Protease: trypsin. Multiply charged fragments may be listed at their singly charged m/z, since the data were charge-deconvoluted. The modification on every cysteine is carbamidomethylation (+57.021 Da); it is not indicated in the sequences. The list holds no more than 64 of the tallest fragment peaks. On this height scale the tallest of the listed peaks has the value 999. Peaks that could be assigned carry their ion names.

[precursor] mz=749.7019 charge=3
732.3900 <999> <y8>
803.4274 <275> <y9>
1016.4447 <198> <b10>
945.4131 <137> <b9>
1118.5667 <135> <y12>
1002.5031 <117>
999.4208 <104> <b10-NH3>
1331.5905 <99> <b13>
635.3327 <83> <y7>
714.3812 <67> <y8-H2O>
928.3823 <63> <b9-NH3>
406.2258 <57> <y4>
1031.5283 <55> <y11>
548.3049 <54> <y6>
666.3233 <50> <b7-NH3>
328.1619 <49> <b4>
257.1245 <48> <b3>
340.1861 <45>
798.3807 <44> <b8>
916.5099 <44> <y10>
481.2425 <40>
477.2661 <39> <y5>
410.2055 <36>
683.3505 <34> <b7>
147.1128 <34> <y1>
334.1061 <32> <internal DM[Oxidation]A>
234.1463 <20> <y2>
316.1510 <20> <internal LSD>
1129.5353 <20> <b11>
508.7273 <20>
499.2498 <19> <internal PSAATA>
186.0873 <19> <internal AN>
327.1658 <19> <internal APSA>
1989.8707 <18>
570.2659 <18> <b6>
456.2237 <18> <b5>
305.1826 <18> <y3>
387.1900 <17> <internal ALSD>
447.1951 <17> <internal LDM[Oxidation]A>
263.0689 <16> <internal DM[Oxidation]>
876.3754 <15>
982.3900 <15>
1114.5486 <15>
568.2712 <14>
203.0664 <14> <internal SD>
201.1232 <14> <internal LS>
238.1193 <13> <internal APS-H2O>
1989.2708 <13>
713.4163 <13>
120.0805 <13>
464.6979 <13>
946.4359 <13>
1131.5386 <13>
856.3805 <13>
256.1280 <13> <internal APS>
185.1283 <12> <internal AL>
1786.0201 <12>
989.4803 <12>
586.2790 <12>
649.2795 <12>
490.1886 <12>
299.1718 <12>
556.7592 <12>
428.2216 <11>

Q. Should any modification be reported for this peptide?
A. Yes, it carries oxidation on M9.

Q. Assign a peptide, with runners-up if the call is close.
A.
1. AANAQNLDM[Oxidation]ALSDLAPSAATASK (0.99)

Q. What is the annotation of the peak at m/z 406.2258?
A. m/z 406.2258: y4, the last 4 residues (TASK), charge 1+.

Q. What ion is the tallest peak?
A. It is y8 at m/z 732.3900: the last 8 residues (PSAATASK), charge 1+.

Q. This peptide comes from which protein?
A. Nucleoprotein TPR (LOC113495827, A0A7E5VQQ7, Trichoplusia ni), residues 371 to 393.

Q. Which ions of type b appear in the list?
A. b3, b4, b5, b6, b7, b8, b9, b10, b11 and b13.